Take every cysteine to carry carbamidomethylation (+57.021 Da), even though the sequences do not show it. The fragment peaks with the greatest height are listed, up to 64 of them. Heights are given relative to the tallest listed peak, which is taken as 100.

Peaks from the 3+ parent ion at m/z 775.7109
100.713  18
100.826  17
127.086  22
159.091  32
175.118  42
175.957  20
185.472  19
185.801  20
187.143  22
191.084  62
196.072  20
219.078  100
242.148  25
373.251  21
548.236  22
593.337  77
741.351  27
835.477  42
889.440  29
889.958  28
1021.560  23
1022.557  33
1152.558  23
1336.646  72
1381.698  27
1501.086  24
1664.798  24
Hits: {"M(+15.99)ATEVAADALGEEWK(+114.04)GYVVR": "90%"}
Modified residues: oxidation on M1 and a diglycine remnant of ubiquitin on K15 | Mass error: +0.1 ppm | Share of listed intensity explained: 61% | Backbone bonds with an ion: 8 of 19 | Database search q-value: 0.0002 | Protein: Small ribosomal subunit protein eS6 (RPS6, P62753) | Residues: 32-51 | Species: Homo sapiens | Precursor neutral mass: 2324.111 Da
Annotated peaks: [(159.091, "immonium W"), (175.118, "y1"), (191.084, "a2"), (219.078, "b2"), (242.148, "int(VAA)"), (373.251, "y3"), (548.236, "b5"), (593.337, "y5"), (835.477, "y6"), (889.440, "y15^2"), (1021.560, "y7"), (1336.646, "y10")]

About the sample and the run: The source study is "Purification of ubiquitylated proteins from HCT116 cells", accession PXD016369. Sampled organism(s): Homo sapiens. Sample details: strain: HCT116; material: cells; health: colon carcinoma; treatment: untreated; dose: 0 M; time: 0 min; extract: di-Gly peptide enrichment of TUBE-captured ubiquitylated proteins. Proteolytic enzyme: trypsin. MS instrument: Q Exactive.